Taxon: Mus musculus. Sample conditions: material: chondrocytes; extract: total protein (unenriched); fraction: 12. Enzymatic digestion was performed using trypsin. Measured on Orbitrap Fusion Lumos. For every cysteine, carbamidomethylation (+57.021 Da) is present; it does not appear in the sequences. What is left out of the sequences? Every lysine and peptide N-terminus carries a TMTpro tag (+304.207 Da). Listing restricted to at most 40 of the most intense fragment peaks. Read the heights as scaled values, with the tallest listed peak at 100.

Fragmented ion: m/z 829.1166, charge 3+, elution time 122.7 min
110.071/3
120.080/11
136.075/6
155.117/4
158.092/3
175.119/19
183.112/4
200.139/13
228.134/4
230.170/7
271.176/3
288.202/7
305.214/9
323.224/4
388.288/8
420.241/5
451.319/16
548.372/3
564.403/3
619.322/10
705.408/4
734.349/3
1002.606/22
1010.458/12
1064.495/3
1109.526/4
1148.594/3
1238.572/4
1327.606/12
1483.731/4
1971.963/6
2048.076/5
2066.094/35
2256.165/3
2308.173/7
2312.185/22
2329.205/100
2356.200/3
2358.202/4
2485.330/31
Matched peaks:
m/z 175.119: y1 +R
m/z 288.202: y2 +L
m/z 1002.606: y9
m/z 2066.094: y20
m/z 420.241: b1 +D
m/z 705.408: b4 +LTA
m/z 1483.731: b12
m/z 1971.963: b17
m/z 158.092: y1-17
m/z 271.176: y2-17
m/z 2048.076: y20-18
m/z 2485.330: p
m/z 228.134: internal-AGV
m/z 120.080: imm F
m/z 305.214: whole tag
Candidate: DLTAVSNNAGVDNFGLGLLLR plus a sodium ion in place of a proton (+21.982 Da), site not determined
Probability correct: 0.40
Measured neutral mass: 2484.328 Da